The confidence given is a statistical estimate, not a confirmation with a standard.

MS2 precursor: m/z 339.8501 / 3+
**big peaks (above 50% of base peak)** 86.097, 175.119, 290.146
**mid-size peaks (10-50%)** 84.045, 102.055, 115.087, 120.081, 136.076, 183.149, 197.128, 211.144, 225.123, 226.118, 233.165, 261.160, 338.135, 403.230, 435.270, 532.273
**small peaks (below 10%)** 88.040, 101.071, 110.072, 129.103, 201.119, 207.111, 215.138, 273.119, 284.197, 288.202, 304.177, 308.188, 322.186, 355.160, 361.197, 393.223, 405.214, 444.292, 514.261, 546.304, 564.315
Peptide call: FLPQEIDR, 99%
Modified residues: none
Chemical formula: C46H72N12O14
Theoretical neutral mass: 1016.5291 Da
Precursor mass error: -0.6 ppm
Matched intensity: 68%
Bond coverage: 5 of 7
Protein's organism: Psylliodes chrysocephalus
Neutral mass: 1016.528 Da
Order not fixed by the main ion series: F1-L2, P3-Q4
Fragment ions: 84.05 imm E-H2O; 86.10 imm L/I; 88.04 imm D; 101.07 imm Q; 102.06 imm E; 120.08 imm F; 175.12 y1; 183.15 LP-CO internal; 211.14 LP internal; 226.12 PQ internal; 233.17 a2; 261.16 b2; 273.12 y2-NH3; 290.15 y2; 355.16 PQE internal; 403.23 y3; 514.26 y4-H2O; 532.27 y4

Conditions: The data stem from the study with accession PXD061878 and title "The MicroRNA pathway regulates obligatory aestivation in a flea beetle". The sample is from Psylliodes chrysocephalus. Conditions of this sample: material: whole body, adult females (pool of 4). Proteolysis was carried out with trypsin. These are HCD spectra acquired on Q Exactive.